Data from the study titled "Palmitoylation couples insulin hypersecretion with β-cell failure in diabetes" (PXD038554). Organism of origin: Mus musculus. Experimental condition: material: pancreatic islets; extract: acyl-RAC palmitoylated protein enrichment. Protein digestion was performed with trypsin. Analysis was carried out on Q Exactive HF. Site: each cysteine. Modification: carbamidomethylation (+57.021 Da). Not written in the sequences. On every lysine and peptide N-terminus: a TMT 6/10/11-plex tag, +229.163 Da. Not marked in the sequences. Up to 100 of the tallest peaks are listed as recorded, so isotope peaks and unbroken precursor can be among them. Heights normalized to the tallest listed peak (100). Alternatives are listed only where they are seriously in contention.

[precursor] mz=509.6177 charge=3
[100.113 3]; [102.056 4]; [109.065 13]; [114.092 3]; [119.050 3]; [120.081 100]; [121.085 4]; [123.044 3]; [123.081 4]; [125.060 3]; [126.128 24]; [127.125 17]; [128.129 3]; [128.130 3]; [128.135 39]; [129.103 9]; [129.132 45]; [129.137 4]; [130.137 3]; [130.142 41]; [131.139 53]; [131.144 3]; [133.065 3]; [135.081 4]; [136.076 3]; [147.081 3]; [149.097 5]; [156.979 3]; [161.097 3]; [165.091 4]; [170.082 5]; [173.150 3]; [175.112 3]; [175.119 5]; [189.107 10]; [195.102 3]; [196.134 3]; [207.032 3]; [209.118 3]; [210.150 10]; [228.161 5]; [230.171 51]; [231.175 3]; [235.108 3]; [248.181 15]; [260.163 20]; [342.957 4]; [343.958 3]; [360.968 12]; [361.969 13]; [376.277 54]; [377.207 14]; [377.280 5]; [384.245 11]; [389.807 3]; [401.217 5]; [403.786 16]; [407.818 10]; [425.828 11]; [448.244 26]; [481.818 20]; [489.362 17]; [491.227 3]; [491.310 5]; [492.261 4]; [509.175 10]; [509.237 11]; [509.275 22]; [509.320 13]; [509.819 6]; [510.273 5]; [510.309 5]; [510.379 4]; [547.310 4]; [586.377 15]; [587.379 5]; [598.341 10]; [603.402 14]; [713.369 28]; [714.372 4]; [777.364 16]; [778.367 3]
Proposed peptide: M[Oxidation]AVDDFNLK
Reliability: very strong
Runners-up: none close
Modified residues: oxidation on M1
Molecular formula: C62[13C]8H113N13[15N]2O20S
Cleavages seen: 7 of 8
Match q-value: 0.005
Protein: Keratin, type I cytoskeletal 23 (Krt23, Q99PS0)
Location: 152-160
Protein's organism: Mus musculus
Fragment annotation: 120.08 Imm-F, 376.28 y1, 131.14 reporter, 230.17 cleaved tag, 129.13 reporter, 130.14 reporter, 128.14 reporter, 713.37 b5-CH4SO, 448.24 b2, 126.13 reporter, 127.13 reporter, 489.36 y2, 777.36 b5, 586.38 y3-NH3, 377.21 b1, 603.40 y3, 384.25 b2-CH4SO, 598.34 b4-CH4SO, 587.38 y3-NH3+i, 377.28 y1+i, 714.37 b5-CH4SO+i, 129.14 reporter, 121.09 Imm-F+i, 547.31 b3, 131.14 reporter, 778.37 b5+i, 128.13 reporter, 130.14 reporter, 231.18 cleaved tag+i, 128.13 reporter